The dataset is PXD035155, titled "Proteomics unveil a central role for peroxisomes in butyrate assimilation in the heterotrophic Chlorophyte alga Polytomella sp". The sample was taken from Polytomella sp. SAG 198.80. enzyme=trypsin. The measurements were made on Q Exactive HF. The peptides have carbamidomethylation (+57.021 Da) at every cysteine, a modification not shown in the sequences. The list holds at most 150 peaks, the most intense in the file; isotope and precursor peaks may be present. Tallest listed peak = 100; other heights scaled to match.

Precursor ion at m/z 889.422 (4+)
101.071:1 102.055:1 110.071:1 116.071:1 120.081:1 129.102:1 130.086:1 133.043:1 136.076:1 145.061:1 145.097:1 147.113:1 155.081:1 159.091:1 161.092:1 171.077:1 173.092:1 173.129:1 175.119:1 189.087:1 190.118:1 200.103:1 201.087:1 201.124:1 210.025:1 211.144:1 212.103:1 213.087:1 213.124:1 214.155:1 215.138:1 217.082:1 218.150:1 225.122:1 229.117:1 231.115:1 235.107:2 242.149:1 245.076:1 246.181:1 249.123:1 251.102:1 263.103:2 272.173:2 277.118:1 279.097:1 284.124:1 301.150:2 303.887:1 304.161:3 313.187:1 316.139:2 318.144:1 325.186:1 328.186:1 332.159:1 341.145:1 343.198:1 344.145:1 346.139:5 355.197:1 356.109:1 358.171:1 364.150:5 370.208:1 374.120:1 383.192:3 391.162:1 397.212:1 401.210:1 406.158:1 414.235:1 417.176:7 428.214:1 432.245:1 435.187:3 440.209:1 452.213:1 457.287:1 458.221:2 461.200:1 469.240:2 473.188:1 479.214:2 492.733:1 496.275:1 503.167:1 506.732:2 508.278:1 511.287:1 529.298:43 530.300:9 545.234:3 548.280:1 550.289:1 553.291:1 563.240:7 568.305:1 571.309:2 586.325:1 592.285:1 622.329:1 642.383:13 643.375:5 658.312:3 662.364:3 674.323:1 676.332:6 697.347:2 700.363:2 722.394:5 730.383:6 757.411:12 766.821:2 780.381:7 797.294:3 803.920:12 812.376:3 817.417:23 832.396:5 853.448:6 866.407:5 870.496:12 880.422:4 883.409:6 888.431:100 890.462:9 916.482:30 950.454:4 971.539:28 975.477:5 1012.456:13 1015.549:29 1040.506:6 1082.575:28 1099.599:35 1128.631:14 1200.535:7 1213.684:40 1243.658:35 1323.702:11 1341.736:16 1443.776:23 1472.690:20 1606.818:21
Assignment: TSPDQKVEDAEFEEDEVYSIDIVVSSGEGKPR (0.99)
Intensity explained: 30%; From protein: Peptidase M24 domain-containing protein (PPAR00522_LOCUS16240, A0A7S0V915); Observed mass: 3553.659 Da; Order taken from the database: T1-S2, P3-E11, F12-E16, S19-I20, S26-G27, G29-K30
Assignments: y12 at 1243.658, y9 at 916.482, y10 at 1015.549, y14 at 1443.776, y8 at 817.417, y15 at 1606.818, y11 at 1128.631, y15^2 at 803.920, b11 at 1200.535, y16^2 at 853.448, y7 at 730.383, y14^2 at 722.394, int(EVYS) at 479.214, int(PDQK) at 469.240, y2 at 272.173, int(PDQKVE) at 697.347, int(VED) at 344.145, int(EED) at 374.120, y4 at 457.287, imm F at 120.081, int(EED-18) at 356.109, y5 at 586.325, y12^2 at 622.329, int(PDQKV) at 568.305, a2 at 161.092, int(PDQ) at 341.145, y1 at 175.119, int(EDEV) at 473.188, b2 at 189.087, int(EFE) at 406.158, y10^2 at 508.278, imm Y at 136.076, int(DIV) at 328.186, imm E at 102.055, imm Q at 101.071, b2-18 at 171.077